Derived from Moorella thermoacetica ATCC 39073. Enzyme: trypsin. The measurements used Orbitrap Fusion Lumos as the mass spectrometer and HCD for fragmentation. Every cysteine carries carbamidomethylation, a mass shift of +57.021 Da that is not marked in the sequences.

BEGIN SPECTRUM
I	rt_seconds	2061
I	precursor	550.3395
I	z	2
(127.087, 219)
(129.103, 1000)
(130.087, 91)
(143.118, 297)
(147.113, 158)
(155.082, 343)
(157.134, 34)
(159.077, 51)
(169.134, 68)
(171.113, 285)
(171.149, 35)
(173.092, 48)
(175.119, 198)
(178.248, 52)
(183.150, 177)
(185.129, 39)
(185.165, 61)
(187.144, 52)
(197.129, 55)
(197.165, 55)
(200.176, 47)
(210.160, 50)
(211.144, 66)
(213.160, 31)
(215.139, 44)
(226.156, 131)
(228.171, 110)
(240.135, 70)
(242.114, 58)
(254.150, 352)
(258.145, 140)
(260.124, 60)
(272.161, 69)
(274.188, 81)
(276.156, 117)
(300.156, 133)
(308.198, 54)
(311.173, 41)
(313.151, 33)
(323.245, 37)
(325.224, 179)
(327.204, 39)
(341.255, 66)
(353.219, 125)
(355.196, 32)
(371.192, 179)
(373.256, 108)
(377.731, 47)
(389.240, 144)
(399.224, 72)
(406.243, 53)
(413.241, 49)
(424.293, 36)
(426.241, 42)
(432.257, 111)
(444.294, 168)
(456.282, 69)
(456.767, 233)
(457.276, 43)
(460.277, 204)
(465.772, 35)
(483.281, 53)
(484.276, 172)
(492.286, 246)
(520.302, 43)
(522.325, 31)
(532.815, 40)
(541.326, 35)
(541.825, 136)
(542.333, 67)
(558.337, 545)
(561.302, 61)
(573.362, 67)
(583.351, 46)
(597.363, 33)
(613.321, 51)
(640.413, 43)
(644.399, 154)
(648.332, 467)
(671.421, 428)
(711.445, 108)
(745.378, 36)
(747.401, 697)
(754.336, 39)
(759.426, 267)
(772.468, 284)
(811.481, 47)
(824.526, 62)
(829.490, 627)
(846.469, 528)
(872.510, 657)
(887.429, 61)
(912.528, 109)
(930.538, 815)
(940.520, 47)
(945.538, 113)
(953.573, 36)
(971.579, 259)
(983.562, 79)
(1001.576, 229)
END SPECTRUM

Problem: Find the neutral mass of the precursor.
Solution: That works out to 1098.664 Da: (m/z − 1.00728) × 2.

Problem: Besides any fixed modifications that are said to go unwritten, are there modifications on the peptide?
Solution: No modifications to list.

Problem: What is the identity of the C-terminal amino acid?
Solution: The residue is lysine (K).

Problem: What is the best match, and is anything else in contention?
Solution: KVIDAIALEK [almost certain]

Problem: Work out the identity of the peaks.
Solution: 129.103 y1-18, 872.510 y8, 759.426 y7, 971.579 y9, 460.277 y4, 371.192 internal DAIA, 147.113 y1, 644.399 y6, 389.240 y3, 258.145 y2-18, 541.825 parent-17(2+), 300.156 internal IDA, 276.156 y2, 228.171 b2, 711.445 b7, 130.087 y1-17, 399.224 internal VIDA, 456.282 b4, 573.362 y5, 211.144 b2-17, 341.255 b3, 824.526 b8, 210.160 b2-18, 413.241 internal IDAI, 200.176 a2, 323.245 b3-18, 953.573 b9
Further peaks fit a co-eluting peptide: VATGTLNAVVR, charge 2, m/z 550.82; its peaks: 171.113 b2, 175.119 y1, 272.161 b3, 274.188 y2, 373.256 y3, 444.294 y4, 558.337 y5, 671.421 y6, 772.468 y7, 829.490 y8, 930.538 y9, 1001.576 y10